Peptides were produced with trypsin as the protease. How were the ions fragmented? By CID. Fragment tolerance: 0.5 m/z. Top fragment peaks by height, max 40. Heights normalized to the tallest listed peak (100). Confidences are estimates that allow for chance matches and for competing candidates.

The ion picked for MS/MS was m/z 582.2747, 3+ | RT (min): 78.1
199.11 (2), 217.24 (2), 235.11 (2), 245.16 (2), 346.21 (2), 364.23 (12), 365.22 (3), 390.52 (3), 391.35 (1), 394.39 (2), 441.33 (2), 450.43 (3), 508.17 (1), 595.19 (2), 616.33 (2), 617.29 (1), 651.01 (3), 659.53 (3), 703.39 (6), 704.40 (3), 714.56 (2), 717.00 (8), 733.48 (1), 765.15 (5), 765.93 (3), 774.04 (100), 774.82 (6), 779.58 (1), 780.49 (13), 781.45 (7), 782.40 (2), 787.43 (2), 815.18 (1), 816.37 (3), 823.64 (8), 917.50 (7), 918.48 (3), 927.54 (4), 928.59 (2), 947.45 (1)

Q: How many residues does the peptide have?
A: 14 residues.

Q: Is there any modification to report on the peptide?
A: Yes, the peptide is modified: carbamidomethylation on C8.

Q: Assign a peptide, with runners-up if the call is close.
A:
#1 VVNDQIEC(cam)PYHGWK | 99%

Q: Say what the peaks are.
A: 659.53 y10^2, 717.00 y11^2, 774.04 y12^2, 780.49 b7-H2O, 781.45 b7-H2O M+1, 823.64 y13^2, 947.45 y7

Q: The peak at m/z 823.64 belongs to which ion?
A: The m/z 823.64 peak is y13^2, meaning the last 13 residues (VNDQIECPYHGWK), charge 2+.